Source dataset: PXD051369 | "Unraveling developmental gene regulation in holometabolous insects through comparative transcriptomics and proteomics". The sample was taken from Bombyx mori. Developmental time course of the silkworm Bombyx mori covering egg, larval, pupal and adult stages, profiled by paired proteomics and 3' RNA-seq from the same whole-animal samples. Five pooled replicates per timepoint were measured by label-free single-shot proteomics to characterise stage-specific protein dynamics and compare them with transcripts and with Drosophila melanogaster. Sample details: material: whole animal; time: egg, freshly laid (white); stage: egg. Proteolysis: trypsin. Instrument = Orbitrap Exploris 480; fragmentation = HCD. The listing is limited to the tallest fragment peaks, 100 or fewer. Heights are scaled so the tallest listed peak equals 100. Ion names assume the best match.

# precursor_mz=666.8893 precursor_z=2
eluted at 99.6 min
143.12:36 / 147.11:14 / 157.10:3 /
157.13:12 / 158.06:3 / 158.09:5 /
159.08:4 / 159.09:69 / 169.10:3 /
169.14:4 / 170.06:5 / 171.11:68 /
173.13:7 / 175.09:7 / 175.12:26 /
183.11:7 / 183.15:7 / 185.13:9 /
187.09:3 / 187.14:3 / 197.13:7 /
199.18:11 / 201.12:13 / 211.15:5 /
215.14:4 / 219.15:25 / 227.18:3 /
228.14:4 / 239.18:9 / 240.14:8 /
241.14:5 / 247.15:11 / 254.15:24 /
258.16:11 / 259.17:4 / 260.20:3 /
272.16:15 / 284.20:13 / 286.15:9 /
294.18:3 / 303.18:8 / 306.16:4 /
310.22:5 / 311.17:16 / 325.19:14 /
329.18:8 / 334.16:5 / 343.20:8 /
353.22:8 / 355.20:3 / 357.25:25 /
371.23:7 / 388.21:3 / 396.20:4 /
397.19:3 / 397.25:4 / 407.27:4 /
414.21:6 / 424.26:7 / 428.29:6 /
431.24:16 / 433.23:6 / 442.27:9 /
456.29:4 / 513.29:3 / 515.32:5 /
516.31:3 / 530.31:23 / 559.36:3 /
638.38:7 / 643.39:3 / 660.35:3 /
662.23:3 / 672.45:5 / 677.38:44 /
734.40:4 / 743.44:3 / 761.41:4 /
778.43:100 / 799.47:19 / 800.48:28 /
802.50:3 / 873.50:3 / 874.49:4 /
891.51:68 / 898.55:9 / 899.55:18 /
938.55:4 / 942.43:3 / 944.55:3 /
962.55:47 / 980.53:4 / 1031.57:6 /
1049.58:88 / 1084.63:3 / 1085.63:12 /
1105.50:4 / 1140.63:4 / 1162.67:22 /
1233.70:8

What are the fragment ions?
* 175.12 = y1
* 303.18 = y2
* 431.24 = y3
* 530.31 = y4
* 677.38 = y5
* 778.43 = y6
* 891.51 = y7
* 962.55 = y8
* 1049.58 = y9
* 1162.67 = y10
* 1233.70 = y11
* 171.11 = b2
* 284.20 = b3
* 371.23 = b4
* 442.27 = b5
* 158.09 = y1-NH3
* 286.15 = y2-NH3
* 414.21 = y3-NH3
* 660.35 = y5-NH3
* 761.41 = y6-NH3
* 873.50 = y7-H2O
* 874.49 = y7-NH3
* 1031.57 = y9-H2O
* 353.22 = b4-H2O
* 424.26 = b5-H2O
* 143.12 = a2
* 157.13 = int AL-CO
* 159.08 = int SA
* 173.13 = int LS-CO
* 183.11 = int LS-H2O
* 185.13 = int AL
* 187.14 = int LT-CO
* 197.13 = int LT-H2O
* 201.12 = int LS
* 215.14 = int LT
* 228.14 = int VQ
* 254.15 = int ALS-H2O
* 272.16 = int ALS
* 343.20 = int ALSA

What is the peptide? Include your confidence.
VALSALTFVQQR (prob. 99%)
Probably co-isolated: VFWVGVQSAPIK, charge 2, m/z 665.88; its peaks: y1 147.11, b2 247.15, y2 260.20, y3 357.25, y4 428.29, b3 433.23, y5 515.32, y8 799.47, y9 898.55